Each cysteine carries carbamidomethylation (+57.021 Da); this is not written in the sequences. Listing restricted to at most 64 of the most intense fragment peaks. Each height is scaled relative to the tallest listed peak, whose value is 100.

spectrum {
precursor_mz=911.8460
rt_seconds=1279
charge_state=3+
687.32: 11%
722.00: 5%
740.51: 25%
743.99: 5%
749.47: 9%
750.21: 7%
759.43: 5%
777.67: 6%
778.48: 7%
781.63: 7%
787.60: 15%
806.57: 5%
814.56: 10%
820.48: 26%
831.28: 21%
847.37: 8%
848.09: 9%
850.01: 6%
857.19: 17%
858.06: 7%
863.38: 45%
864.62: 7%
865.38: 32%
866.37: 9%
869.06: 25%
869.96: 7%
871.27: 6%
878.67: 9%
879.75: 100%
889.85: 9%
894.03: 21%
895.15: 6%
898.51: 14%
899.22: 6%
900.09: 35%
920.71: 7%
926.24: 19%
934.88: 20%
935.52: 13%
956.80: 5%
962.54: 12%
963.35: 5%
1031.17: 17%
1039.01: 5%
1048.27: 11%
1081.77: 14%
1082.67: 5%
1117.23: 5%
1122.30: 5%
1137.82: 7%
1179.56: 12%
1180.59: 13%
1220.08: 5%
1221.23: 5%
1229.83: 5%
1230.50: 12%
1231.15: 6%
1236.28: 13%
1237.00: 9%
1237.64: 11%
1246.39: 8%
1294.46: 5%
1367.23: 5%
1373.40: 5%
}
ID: EISELTHKPLVLHGGSGIPEHQVKK
P(correct): 99%
Other possibilities: n/a
Calculated mass: 2732.4973 Da
Mass error: +6.9 ppm
Bonds covered: 17 of 24
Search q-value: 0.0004
Protein: Fructose-bisphosphate aldolase (C8U37_11733, A0A2T5IF45)
Protein's organism: Trichococcus patagoniensis
Residues whose order the peaks leave open: S3-L5, P9-V11, S16-G17, P19-E20, H21-Q22
Interpreted peaks:
687.32 y13²⁺
740.51 b13-H2O²⁺
743.99 y14²⁺
749.47 b13²⁺
787.60 b22³⁺
806.57 b15²⁺
820.48 b23³⁺
831.28 y23³⁺
847.37 y7-H2O
863.38 b24³⁺
865.38 y7
866.37 y7 isotope
869.06 y24³⁺
878.67 b17²⁺
898.51 y17²⁺
934.88 b18²⁺
962.54 y18²⁺
1031.17 y19²⁺
1048.27 b20²⁺
1081.77 y20²⁺
1179.56 y11
1180.59 b22²⁺
1230.50 b11-NH3 or b23²⁺
1246.39 y23²⁺

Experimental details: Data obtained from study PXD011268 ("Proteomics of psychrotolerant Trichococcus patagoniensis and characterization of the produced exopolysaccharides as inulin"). The sample was prepared from Trichococcus patagoniensis. The study examines cold adaptation in the psychrotolerant bacterium Trichococcus patagoniensis, which grows best at 30 °C but can grow below 0 °C and produces exopolysaccharide in the cold. Proteomes of cells grown at 0 °C and 30 °C were compared in quadruplicate cultures. Each sample was split into 4 gel slices, and the exopolysaccharide was characterised. Sample details: strain: DSM 18806T; material: cells; treatment: growth at 30 °C; extract: French press lysate, in-gel tryptic digest; fraction: gel slice c. Proteins were proteolysed with trypsin. Acquired on LTQ Orbitrap with CID. Expect fragment mass errors of up to 0.5 m/z.